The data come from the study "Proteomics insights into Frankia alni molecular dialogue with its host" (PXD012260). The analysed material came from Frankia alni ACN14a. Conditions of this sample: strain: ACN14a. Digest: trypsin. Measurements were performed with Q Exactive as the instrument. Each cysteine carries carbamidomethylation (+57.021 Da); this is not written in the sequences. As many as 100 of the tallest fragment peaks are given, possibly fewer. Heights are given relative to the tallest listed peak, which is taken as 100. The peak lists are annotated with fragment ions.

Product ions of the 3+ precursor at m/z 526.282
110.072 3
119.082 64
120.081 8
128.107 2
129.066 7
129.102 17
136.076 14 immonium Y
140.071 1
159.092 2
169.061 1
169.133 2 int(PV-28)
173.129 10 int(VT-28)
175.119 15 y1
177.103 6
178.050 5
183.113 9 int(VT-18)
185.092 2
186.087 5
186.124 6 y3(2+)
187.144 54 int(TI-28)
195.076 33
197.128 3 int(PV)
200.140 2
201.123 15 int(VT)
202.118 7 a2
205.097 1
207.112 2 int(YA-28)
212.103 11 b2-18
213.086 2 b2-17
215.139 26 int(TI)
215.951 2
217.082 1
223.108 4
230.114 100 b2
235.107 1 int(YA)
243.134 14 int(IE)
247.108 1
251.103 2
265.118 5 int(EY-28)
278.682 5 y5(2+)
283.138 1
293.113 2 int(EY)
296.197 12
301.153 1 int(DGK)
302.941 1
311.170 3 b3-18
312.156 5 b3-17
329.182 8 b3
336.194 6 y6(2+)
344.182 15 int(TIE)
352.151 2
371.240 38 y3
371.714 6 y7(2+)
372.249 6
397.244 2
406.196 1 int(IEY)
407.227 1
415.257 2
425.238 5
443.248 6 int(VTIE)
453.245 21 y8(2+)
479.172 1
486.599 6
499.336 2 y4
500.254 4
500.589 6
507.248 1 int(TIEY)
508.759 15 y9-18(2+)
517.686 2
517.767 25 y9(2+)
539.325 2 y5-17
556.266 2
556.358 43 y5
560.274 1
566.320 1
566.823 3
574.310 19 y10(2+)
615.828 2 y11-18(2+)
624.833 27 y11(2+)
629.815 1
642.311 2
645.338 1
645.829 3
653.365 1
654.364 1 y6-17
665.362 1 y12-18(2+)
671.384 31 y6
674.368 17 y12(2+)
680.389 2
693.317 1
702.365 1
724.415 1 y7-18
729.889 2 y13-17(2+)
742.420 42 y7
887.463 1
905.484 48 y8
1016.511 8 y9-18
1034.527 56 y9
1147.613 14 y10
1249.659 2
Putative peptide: TQVTIEYADGKPVR [0.99]
Modifications: none
Formula: C69H113N19O23
Monoisotopic mass: 1575.8257 Da
Matched intensity: 76%
Protein: S-adenosylmethionine synthase (metK, Q0RF87)
Position in protein: 178-191
Order taken from the database: T1-Q2, P12-V13